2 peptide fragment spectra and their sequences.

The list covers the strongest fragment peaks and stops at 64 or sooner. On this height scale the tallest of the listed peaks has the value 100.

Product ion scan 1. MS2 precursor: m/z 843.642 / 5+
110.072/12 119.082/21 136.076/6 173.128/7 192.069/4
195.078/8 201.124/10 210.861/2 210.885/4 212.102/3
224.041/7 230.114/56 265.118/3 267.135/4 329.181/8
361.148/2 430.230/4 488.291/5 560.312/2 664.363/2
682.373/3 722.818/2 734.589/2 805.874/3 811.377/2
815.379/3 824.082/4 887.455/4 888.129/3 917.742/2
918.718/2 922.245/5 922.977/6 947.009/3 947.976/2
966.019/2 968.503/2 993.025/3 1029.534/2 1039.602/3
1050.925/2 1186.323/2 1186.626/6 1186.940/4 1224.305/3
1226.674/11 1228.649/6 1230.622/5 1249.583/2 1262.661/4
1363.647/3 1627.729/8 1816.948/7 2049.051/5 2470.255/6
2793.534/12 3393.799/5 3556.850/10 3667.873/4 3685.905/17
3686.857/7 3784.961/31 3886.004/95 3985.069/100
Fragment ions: 1226.674 (y10), 682.373 (y11^2+), 1816.948 (y15), 2793.534 (y24), 3393.799 (y29), 3556.850 (y30), 3685.905 (y31), 3784.961 (y32), 3886.004 (y33), 3985.069 (y34), 230.114 (b2), 329.181 (b3), 430.230 (b4), 887.455 (b15^2+), 1224.305 (b32^3+), 3667.873 (y31-H2O), 212.102 (b2-H2O), 173.128 (int VT-CO), 201.124 (int VT), 110.072 (H immonium), 136.076 (Y immonium)
Ranking:
1) TQVTVEYDENNKPVRIDAIVISTQHHPEITLEQIQR [0.90]
Elemental formula: C183H297N53O61 | Theoretical neutral mass: 4213.1767 Da | Explained intensity: 70% | Precursor neutral mass: 4213.174 Da

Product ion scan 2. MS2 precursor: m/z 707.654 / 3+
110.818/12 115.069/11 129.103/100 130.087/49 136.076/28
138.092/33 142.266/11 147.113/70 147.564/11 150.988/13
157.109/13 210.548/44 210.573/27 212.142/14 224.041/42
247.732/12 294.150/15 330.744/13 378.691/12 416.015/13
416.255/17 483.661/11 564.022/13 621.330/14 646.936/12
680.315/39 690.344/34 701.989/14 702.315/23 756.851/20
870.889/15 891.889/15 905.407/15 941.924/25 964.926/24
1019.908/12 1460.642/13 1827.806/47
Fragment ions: 147.113 (y1), 294.150 (y2), 621.330 (b5), 756.851 (b12^2+), 870.889 (b15^2+), 1827.806 (b16), 129.103 (y1-H2O), 130.087 (y1-NH3), 905.407 (b16-H2O^2+), 701.989 (p-NH3^3+), 136.076 (Y immonium)
Ranking:
1) RYGMIYVDRDNEGNGSM[Oxidation]K [0.90]
Elemental formula: C87H137N27O31S2 | Theoretical neutral mass: 2119.9415 Da | Explained intensity: 43% | Precursor neutral mass: 2119.940 Da

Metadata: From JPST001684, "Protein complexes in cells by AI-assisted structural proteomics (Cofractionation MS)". Sample origin: Bacillus subtilis subsp. subtilis str. 168. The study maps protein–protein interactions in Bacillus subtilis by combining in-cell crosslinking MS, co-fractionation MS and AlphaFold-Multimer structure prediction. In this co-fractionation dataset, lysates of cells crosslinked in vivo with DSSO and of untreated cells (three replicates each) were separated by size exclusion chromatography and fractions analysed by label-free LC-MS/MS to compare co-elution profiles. The peptides result from digestion with trypsin. Instrument of acquisition: Q Exactive.